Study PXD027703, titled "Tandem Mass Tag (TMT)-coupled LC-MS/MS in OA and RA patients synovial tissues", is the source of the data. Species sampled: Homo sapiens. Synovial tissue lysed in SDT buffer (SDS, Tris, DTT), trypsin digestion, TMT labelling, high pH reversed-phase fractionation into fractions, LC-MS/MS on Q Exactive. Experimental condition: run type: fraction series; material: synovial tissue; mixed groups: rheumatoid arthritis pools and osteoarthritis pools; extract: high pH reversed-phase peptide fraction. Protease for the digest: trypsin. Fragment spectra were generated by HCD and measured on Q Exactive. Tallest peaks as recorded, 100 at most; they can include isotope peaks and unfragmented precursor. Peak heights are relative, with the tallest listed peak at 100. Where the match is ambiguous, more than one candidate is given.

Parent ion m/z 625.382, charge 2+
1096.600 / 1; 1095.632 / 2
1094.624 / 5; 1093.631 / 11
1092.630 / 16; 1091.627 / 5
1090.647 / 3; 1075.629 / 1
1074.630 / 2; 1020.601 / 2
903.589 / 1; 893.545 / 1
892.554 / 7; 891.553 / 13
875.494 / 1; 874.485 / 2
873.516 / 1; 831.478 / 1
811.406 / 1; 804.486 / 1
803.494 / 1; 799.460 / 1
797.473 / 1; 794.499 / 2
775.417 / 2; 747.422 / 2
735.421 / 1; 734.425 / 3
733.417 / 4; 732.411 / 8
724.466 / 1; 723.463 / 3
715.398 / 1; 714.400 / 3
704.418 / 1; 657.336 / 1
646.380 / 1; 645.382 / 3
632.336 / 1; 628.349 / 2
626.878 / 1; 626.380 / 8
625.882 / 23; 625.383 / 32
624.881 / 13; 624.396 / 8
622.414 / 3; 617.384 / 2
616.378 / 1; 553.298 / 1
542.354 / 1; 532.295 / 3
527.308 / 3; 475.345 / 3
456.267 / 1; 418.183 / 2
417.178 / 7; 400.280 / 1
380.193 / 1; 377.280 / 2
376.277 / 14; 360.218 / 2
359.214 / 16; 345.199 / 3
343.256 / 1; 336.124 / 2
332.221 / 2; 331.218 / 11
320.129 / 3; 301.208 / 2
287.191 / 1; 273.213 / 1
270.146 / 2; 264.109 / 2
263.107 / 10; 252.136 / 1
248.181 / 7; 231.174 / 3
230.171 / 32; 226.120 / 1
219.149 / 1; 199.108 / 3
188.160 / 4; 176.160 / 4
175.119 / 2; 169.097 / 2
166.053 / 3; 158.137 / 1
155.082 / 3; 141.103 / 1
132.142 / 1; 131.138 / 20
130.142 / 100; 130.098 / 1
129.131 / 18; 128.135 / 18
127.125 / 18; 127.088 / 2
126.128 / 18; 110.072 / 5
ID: (+229.16)-EPATFVK(+229.16) (0.99)
Explained intensity: 67%
Protein: Titin (TTN, Q8WZ42)
Assignments:
reporter ion	126.13
reporter ion	127.13
reporter ion	128.14
reporter ion	129.13
reporter ion	130.14
reporter ion	131.14
reporter ion iso1	132.14
tag ion	230.17
tag ion iso1	231.17
int. PAT-H2O	252.14
int. PAT	270.15
a1	331.22
a1 iso1	332.22
b1	359.21
b1 iso1	360.22
y1	376.28
y1 iso1	377.28
b2	456.27
y2	475.35
b3	527.31
precursor-H2O²⁺	616.38
y3	622.41
precursor²⁺	625.38
precursor²⁺ iso1	625.88
precursor²⁺ iso2	626.38
precursor²⁺ iso3	626.88
b4	628.35
y4	723.46
y4 iso1	724.47
a5	747.42
b5	775.42
y5	794.50
b6	874.49
b6 iso1	875.49
y6	891.55
y6 iso1	892.55